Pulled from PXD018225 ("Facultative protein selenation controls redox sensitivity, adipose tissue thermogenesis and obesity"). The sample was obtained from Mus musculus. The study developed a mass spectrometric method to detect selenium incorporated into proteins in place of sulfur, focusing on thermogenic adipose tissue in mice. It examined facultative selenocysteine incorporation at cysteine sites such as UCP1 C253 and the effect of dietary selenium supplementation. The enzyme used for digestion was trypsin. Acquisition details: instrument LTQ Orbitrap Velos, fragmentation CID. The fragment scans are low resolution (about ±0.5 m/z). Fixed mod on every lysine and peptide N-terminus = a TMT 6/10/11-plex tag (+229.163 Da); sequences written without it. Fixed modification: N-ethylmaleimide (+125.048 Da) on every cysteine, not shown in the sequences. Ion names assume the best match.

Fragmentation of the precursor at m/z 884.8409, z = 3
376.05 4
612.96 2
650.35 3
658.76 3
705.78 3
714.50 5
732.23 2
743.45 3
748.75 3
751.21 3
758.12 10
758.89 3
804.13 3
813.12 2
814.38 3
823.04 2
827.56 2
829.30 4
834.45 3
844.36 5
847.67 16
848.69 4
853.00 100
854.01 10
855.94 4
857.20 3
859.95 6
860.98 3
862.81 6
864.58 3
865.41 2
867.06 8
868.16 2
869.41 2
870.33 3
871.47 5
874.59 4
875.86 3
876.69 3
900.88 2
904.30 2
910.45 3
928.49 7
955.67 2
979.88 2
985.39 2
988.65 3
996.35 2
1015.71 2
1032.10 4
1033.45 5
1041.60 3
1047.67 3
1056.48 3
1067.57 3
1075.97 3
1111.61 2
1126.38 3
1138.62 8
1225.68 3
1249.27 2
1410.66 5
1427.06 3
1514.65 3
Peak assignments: 743.45 (y6); 871.47 (y7); 928.49 (y8); 1041.60 (y9); 1138.62 (y10); 1225.68 (y11); 813.12 (y15 2+); 650.35 (b10 2+); 714.50 (b11 2+); 758.12 (b12 2+); 1111.61 (b8-H2O)
What it could be:
- RQLENGTTLGQSPLGQIQLTIR, firm
Chemical formula: C111[13C]4H199N34[15N]O36; Monoisotopic mass: 2651.4922 Da; Precursor error: +3.3 ppm; Species: Mus musculus; Measured neutral mass: 2651.501 Da; Peptide ends: one end was not made by the enzyme